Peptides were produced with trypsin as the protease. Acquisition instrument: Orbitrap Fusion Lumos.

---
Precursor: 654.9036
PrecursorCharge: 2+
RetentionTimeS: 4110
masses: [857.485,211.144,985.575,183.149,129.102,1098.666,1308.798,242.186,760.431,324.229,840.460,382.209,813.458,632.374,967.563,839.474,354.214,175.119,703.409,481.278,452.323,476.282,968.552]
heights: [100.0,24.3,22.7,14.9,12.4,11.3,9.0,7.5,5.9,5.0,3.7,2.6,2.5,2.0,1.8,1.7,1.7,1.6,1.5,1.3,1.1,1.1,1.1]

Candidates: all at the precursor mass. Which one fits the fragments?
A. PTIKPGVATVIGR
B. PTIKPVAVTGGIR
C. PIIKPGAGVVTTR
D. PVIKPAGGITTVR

Which one? C, PIIKPGAGVVTTR. In terms of matched b and y ions, the counts are 1 for A, 1 for B, 11 for C and 3 for D.

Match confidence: very strong, 99%
Matched peaks:
mz,ion
175.119,y1
476.282,y4
632.374,y6
703.409,y7
760.431,y8
857.485,y9
985.575,y10
1098.666,y11
211.144,b2
324.229,b3
452.323,b4
839.474,y9-H2O
840.460,y9-NH3
967.563,y10-H2O
968.552,y10-NH3
183.149,a2
1308.798,precursor
242.186,int. IK
354.214,int. KPGA
382.209,int. PGAGV
481.278,int. PGAGVV